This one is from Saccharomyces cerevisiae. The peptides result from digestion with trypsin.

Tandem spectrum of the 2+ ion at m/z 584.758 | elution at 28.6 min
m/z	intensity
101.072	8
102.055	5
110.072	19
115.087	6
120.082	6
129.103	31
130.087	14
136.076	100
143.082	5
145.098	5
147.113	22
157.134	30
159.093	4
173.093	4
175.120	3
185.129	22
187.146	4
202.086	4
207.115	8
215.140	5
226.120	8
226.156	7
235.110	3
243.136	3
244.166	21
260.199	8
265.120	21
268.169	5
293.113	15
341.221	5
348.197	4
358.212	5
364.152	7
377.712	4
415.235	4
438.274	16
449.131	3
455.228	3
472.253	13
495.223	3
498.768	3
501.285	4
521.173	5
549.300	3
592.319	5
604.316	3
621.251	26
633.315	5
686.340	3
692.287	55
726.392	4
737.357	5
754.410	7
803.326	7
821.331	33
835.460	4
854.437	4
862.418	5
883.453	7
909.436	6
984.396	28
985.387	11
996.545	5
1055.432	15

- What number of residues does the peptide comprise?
  Length: 11 residues.

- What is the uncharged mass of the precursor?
  By the relation M = (m/z − 1.00728) × 2, M is 1167.501 Da.

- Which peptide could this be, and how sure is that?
  LAYEAC(+45.99)GGNPK 0.99

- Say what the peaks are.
  Imm-E = 102.055; y1-H2O = 129.103; y1-NH3 = 130.087; Imm-Y = 136.076; y1 = 147.113; a2 = 157.134; b2 = 185.129; int AY-CO = 207.115; y2-H2O = 226.156; int AY = 235.110; y2 = 244.166; int YE-CO = 265.120; int YE = 293.113; b3 = 348.197; y3 = 358.212; int AYE = 364.152; y4 = 415.235; y5-NH3 = 455.228; y5 = 472.253; y6 = 621.251; y7 = 692.287; y8-H2O = 803.326; y8 = 821.331; y9 = 984.396; y10 = 1055.432

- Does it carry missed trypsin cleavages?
  The peptide contains none.

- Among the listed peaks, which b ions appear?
  b2 and b3.

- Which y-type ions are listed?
  y1, y2, y3, y4, y5, y6, y7, y8, y9 and y10.